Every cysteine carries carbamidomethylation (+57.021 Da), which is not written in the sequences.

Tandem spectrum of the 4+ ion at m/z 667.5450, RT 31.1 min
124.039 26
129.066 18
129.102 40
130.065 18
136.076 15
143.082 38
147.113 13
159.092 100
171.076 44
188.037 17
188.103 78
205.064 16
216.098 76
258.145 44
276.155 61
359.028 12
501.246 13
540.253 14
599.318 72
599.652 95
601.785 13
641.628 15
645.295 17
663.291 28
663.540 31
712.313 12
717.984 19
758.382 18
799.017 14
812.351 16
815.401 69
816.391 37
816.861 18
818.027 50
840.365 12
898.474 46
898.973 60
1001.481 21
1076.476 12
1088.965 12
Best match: NTGGWNDYKNNNSSNWGGGRPDEK (confidence 0.90)
Molecular formula: C111H159N37O41 | Monoisotopic mass: 2666.1494 Da | Precursor error: +0.6 ppm | Protein match: Trinucleotide repeat-containing gene 6B protein (TNRC6B, Q9UPQ9) | Observed mass: 2666.151 Da | Order not shown by the fragments: N1-T2, G4-W5, N6-D7, Y8-N12, S14-N15, G18-D22
Annotation:
129.102,y1-H2O
136.076,Y immonium
147.113,y1
159.092,W immonium
188.103,a2
216.098,b2
258.145,y2-H2O
276.155,y2
501.246,y9²⁺
601.785,y11²⁺
641.628,y17³⁺
645.295,y12²⁺
663.291,prec-NH3⁴⁺
663.540,prec-NH3⁴⁺ 13C
717.984,y19³⁺
758.382,y7
799.017,y21³⁺
815.401,y8
818.027,y22³⁺
1001.481,y9
1076.476,y19²⁺

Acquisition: Biological source: Homo sapiens. Experimental condition: strain: HEK293T; medium: DMEM with 10% fetal calf serum and 2 mM glutamine; method: Q Exactive, HCD, label-free. Digestion was done with trypsin. Fragmentation method: HCD.